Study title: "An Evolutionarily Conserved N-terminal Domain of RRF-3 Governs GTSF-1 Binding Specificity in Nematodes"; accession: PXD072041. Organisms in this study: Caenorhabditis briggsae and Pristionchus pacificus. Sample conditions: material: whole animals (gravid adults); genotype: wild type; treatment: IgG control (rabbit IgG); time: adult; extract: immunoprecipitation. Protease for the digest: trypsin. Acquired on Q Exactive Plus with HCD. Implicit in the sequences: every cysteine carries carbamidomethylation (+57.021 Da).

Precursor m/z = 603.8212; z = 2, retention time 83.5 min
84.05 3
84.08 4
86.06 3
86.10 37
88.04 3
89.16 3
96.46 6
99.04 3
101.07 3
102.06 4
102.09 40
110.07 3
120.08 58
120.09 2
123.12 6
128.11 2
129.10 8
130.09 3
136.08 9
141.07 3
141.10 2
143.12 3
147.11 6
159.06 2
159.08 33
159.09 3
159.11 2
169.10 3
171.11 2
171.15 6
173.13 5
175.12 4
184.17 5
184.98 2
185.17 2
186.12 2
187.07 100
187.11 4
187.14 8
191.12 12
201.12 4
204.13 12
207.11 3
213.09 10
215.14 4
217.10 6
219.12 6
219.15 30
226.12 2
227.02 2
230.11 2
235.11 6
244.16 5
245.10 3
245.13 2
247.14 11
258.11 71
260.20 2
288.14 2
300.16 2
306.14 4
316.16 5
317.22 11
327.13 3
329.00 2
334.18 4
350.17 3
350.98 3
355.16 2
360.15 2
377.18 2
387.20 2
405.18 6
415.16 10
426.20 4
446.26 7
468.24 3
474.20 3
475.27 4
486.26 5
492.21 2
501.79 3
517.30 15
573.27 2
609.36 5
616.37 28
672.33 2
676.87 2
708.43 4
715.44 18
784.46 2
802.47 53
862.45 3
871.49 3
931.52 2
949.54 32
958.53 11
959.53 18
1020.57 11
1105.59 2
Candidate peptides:
  DAAFSVVAELGK - 0.99
Modified residues: none
Elemental formula: C54H87N13O18
Monoisotopic mass: 1205.6292 Da
Backbone bonds with an ion: 10 of 11
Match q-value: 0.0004
Protein match: V-type proton ATPase subunit a (WBGene00280902, A0A2A6BX42)
Residues: 20-31
Protein's organism: Pristionchus pacificus
Neutral mass: 1205.628 Da
Stretches of unproven order: D1-A2
Ion assignments: 147.11 (y1), 204.13 (y2), 317.22 (y3), 446.26 (y4), 517.30 (y5), 616.37 (y6), 715.44 (y7), 802.47 (y8), 949.54 (y9), 475.27 (y9++), 1020.57 (y10), 187.07 (b2), 258.11 (b3), 405.18 (b4), 492.21 (b5), 129.10 (y1-H2O), 130.09 (y1-NH3), 186.12 (y2-H2O), 187.11 (y2-NH3), 784.46 (y8-H2O), 931.52 (y9-H2O), 501.79 (y10-H2O++), 474.20 (b5-H2O), 573.27 (b6-H2O), 672.33 (b7-H2O), 88.04 (a1), 159.08 (a2), 230.11 (a3), 377.18 (a4), 143.12 (int. VA-CO), 171.11 (int. VA), 207.11 (int. FS-CO), 235.11 (int. FS), 300.16 (int. VAE), 306.14 (int. AFS), 84.05 (Imm-E-H2O), 84.08 (Imm-K-NH3), 86.10 (Imm-L/I), 102.06 (Imm-E), 120.08 (Imm-F)
Further peaks fit a co-eluting peptide: VFSYVFTTLK, 2+, precursor 602.84. Ions: 247.14 (b2), 260.20 (y2), 334.18 (b3), 708.43 (y6), 871.49 (y7), 958.53 (y8), 1105.59 (y9)